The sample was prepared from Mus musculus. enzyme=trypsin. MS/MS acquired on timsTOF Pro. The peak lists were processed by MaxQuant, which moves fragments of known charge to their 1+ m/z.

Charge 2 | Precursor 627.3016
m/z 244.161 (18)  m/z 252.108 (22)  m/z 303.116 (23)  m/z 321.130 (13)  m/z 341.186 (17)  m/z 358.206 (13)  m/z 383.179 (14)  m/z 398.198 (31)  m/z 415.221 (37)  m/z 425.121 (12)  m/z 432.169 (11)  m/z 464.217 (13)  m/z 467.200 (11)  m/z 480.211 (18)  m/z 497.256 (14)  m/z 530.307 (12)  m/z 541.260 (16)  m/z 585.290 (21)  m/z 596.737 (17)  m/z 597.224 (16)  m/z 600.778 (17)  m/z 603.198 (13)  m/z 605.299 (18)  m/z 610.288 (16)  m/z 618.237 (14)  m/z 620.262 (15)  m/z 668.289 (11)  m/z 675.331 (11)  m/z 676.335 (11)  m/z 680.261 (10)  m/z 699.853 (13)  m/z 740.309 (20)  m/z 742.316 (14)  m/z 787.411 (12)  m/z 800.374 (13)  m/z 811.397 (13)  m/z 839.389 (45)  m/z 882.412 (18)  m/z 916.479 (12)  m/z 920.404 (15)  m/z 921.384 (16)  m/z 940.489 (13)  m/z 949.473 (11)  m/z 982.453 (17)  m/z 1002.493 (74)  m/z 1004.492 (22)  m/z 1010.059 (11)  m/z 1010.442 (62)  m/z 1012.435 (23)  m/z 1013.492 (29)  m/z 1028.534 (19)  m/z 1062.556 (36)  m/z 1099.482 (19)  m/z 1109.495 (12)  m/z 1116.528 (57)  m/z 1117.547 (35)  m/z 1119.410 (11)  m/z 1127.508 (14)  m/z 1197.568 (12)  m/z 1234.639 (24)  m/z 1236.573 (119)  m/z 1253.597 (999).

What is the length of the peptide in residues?
Its length is 11 residues.

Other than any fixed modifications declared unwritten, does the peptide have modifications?
Yes, report carbamidomethylation on C6.

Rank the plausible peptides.
HNSQLC(cam)VGNPK (confidence 0.99)

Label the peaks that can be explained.
244.161: y2
252.108: b2
321.130: b3-H2O
341.186: y3-NH3
358.206: y3
398.198: y4-NH3
415.221: y4
467.200: b4
740.309: b6
787.411: y7
839.389: b7
1002.493: y9
1010.442: b9
1116.528: y10
1253.597: prec

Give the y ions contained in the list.
y2, y3, y4, y7, y9 and y10.

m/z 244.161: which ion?
The annotation at m/z 244.161 is y2, which stands for the last 2 residues (PK), charge 1+.

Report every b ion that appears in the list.
b2, b4, b6, b7 and b9.